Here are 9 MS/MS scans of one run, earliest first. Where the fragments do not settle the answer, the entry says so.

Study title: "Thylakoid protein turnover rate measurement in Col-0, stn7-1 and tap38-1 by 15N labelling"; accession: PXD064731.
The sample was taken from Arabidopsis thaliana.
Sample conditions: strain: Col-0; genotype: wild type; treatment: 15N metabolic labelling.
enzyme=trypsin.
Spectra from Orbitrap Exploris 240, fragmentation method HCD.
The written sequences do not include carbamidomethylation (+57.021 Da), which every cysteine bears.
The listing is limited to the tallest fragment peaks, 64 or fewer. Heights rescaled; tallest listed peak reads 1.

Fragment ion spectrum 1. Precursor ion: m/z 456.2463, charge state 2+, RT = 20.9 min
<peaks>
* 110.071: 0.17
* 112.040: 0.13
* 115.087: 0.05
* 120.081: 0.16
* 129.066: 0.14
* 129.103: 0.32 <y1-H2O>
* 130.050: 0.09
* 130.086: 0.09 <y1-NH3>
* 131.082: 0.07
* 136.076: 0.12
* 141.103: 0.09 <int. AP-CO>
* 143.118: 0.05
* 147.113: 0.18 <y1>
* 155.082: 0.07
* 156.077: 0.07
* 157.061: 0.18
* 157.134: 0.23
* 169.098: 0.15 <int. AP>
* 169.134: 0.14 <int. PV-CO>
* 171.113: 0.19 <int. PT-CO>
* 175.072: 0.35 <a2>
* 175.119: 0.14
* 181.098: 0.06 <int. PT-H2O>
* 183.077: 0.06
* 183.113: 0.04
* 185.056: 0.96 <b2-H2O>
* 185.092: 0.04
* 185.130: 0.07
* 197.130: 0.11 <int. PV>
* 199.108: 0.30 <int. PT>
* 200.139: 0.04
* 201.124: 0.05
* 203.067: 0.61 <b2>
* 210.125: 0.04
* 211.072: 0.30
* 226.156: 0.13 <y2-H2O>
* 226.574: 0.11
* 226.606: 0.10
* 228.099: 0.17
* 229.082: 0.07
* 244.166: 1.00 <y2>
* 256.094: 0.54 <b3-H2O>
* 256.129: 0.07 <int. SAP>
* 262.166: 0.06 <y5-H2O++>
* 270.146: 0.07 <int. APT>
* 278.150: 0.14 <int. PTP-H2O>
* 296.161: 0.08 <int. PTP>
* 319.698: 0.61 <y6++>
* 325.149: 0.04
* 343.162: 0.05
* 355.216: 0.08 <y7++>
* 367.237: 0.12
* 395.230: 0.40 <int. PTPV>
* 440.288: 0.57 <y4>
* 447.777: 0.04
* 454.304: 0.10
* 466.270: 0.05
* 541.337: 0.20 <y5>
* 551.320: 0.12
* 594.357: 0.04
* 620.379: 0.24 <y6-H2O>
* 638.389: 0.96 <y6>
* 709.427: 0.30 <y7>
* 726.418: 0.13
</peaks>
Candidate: N(+0.98)SAPTPVPK
Confidence in the match: 98%

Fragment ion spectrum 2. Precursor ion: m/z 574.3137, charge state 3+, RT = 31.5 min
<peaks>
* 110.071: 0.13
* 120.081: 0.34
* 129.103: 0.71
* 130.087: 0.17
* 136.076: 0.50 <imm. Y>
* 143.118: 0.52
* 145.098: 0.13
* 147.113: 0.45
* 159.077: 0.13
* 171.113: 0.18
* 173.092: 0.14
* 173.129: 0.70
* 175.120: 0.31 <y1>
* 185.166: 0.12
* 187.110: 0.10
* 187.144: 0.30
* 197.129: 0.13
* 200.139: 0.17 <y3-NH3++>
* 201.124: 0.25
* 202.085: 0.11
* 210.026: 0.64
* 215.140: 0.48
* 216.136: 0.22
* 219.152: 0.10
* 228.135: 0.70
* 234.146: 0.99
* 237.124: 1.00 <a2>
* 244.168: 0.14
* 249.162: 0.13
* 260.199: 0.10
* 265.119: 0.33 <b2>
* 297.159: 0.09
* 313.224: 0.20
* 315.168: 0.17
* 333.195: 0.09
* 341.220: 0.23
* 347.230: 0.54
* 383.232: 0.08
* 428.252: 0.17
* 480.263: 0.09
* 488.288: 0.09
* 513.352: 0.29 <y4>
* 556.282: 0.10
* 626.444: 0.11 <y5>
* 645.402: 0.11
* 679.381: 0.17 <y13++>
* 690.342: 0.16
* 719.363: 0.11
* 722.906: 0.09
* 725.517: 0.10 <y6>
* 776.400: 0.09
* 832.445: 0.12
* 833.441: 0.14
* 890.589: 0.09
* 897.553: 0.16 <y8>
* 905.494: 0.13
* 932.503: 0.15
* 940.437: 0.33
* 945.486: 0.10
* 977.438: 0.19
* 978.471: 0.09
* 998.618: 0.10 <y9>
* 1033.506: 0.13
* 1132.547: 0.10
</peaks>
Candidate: TYVSANSTGDVLPIKR
Confidence in the match: 95%

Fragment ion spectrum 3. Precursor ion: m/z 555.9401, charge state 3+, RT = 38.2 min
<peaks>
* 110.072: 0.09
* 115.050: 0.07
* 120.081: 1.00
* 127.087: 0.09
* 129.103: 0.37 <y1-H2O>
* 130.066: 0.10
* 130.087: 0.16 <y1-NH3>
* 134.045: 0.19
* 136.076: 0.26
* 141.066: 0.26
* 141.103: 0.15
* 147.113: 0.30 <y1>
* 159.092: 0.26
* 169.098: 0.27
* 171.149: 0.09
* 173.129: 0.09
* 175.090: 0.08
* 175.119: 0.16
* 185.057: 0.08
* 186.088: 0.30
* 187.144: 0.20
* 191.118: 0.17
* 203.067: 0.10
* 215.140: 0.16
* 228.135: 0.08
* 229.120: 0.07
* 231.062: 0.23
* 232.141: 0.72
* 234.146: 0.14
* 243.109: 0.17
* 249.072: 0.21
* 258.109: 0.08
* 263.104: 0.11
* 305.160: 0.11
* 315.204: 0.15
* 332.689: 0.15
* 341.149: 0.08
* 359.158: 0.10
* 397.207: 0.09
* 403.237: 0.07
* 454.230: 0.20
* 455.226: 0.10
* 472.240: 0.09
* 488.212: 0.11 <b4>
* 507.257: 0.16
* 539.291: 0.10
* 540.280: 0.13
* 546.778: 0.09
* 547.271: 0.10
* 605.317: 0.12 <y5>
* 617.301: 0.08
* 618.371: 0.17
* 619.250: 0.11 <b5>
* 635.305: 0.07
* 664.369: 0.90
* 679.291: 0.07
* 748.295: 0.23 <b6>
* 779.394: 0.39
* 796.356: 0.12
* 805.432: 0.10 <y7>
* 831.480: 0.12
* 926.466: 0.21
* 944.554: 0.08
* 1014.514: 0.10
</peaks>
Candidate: RN(+0.98)DTMELTVTDIEK
Confidence in the match: 40%

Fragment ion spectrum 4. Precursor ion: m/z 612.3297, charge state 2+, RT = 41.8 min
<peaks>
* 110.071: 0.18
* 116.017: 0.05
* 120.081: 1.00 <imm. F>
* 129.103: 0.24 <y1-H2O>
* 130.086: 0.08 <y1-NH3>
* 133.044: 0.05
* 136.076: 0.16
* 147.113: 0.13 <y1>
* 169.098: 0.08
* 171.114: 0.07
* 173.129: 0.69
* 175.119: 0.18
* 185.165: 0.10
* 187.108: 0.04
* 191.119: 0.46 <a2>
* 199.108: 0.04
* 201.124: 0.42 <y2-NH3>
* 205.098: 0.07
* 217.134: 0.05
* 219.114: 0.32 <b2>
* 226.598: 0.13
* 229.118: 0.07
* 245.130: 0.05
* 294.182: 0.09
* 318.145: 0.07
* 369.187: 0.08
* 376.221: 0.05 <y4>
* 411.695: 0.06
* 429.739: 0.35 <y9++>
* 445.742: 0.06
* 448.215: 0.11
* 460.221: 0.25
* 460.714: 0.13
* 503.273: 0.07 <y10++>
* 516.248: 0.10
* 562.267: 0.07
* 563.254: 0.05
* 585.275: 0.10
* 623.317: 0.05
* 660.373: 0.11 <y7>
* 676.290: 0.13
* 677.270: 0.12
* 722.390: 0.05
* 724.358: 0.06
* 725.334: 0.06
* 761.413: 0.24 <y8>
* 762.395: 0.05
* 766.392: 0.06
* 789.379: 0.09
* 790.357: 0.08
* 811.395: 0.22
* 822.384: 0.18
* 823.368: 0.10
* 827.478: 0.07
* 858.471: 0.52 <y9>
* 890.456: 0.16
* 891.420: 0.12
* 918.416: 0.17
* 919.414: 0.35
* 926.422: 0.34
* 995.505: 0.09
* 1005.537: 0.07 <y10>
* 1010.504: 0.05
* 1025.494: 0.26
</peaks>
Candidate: AFFPTGNLTGAK
Confidence in the match: 99%

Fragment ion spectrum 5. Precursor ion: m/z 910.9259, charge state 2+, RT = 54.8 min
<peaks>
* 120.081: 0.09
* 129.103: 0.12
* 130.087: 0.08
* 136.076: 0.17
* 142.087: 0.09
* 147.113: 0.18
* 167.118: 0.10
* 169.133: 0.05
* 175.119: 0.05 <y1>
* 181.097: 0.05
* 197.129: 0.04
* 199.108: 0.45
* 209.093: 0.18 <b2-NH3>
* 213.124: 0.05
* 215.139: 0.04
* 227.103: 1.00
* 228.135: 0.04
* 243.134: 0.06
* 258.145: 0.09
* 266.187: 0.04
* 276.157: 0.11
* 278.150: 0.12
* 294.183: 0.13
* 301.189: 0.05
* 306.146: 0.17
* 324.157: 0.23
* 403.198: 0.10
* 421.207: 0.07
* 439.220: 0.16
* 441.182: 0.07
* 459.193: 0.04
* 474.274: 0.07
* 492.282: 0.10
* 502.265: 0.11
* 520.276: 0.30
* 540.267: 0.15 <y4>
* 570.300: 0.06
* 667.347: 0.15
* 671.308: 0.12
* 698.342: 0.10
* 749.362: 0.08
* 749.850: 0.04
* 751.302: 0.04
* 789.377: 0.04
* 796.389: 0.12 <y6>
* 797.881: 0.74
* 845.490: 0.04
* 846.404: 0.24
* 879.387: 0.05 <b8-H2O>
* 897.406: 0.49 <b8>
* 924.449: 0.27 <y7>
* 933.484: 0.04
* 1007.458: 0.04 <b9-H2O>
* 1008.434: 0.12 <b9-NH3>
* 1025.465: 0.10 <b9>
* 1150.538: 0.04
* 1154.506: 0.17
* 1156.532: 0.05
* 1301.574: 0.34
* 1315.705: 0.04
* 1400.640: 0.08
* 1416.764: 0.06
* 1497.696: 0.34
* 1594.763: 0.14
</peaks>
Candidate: PQQPSPMMQQQMHPR
Confidence in the match: 25%
Next best: KEFGVDTIMEDFDFK (prob. 5%)
The fragments do not clearly separate these candidates.

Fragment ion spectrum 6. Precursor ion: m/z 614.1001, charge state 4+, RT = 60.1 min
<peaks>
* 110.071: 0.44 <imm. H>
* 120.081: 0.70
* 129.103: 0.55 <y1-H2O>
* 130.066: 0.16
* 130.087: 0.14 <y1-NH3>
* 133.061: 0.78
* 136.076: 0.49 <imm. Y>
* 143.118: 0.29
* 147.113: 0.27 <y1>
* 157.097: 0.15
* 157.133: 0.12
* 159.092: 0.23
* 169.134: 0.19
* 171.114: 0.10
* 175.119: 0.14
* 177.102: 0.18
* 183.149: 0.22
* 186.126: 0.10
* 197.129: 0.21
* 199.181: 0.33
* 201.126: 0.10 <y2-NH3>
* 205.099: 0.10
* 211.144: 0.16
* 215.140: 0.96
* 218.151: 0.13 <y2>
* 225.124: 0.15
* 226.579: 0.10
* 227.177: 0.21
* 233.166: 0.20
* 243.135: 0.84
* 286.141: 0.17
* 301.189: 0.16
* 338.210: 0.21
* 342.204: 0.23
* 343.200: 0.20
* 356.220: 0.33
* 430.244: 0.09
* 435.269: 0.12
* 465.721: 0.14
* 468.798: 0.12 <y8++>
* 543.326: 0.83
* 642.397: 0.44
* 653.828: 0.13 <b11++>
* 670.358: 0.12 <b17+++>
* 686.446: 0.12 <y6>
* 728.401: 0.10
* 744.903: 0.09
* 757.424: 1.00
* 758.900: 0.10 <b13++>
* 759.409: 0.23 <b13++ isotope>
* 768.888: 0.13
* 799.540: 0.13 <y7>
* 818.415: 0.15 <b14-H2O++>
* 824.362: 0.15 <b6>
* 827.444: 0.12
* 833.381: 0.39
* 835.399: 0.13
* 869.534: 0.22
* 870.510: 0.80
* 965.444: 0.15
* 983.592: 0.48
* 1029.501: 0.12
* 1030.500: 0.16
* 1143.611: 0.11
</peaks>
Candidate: YYREPDKSGPLPLHLLEILAK picked at isotope +1
Confidence in the match: 90%

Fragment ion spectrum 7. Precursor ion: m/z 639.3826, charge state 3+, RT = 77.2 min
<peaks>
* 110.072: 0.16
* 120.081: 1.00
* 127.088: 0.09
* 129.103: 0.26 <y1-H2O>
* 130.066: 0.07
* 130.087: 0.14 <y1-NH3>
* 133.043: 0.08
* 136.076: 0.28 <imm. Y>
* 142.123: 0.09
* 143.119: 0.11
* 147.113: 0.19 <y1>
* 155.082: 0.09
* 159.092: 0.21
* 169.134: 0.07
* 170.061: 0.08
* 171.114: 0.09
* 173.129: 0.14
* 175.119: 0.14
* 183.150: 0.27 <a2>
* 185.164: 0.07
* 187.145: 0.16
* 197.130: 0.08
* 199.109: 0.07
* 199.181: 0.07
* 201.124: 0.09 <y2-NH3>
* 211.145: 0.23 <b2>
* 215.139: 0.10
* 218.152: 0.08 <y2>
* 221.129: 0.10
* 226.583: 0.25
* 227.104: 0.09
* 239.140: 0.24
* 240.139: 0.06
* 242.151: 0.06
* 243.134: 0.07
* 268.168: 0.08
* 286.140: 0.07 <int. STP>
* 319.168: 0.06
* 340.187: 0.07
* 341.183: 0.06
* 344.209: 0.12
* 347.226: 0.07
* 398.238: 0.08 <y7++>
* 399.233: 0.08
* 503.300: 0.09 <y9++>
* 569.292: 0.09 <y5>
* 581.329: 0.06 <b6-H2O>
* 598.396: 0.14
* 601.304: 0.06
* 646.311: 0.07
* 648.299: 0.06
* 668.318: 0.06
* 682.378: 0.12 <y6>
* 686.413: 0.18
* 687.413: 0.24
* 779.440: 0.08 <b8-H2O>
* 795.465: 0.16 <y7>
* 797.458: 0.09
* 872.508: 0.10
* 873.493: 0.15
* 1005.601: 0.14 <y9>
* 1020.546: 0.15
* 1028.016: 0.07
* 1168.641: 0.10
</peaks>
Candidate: LPTVSTPTIPILLSTYAK picked at isotope +1
Confidence in the match: 90%

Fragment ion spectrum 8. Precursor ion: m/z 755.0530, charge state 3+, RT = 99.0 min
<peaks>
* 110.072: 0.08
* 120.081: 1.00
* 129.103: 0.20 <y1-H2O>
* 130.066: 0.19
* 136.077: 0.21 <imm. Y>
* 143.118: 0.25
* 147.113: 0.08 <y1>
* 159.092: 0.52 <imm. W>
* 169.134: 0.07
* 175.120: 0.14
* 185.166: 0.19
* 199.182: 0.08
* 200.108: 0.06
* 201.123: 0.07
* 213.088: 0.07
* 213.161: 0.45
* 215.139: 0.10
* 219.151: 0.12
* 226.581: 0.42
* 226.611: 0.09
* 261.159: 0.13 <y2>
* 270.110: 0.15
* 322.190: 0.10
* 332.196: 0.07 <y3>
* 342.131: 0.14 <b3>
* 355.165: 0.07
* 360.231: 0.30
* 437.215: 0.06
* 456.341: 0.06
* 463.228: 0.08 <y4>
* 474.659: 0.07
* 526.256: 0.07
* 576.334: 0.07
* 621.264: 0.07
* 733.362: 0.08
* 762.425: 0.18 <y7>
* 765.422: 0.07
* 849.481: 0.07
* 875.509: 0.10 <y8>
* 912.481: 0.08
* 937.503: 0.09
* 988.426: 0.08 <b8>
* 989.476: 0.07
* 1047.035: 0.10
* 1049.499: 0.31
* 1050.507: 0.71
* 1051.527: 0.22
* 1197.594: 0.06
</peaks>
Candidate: EPDYQQNLWNVISVLMANK picked at isotope +1
Confidence in the match: 85%

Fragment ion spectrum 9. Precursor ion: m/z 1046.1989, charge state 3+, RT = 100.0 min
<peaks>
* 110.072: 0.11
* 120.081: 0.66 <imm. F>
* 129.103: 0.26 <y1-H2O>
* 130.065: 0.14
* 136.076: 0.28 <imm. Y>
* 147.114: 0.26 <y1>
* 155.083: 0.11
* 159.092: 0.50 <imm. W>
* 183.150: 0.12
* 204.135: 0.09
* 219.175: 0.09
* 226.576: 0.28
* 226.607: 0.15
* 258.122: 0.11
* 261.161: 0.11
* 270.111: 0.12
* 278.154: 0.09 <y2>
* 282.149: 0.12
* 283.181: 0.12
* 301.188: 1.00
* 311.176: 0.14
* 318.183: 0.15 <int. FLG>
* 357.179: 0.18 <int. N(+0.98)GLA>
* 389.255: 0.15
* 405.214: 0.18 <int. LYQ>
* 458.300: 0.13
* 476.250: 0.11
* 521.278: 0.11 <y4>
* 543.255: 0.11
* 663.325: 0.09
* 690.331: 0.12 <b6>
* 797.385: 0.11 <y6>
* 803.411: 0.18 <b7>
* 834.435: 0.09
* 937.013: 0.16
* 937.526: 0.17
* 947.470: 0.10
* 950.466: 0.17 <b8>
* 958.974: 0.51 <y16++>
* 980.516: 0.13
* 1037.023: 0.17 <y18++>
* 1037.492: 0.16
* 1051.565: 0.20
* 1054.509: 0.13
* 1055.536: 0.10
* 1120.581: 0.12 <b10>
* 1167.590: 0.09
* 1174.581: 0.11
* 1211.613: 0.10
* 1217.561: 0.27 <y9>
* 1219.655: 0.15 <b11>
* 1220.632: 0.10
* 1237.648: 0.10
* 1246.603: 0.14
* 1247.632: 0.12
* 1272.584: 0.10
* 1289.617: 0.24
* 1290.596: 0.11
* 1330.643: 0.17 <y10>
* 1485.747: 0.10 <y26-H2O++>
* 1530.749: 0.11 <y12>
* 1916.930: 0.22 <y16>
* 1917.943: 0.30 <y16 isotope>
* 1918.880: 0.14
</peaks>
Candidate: FN(+0.98)GLAWLFLGVPTTSSLLYQEEFDKMK picked at isotope +1
Confidence in the match: 90%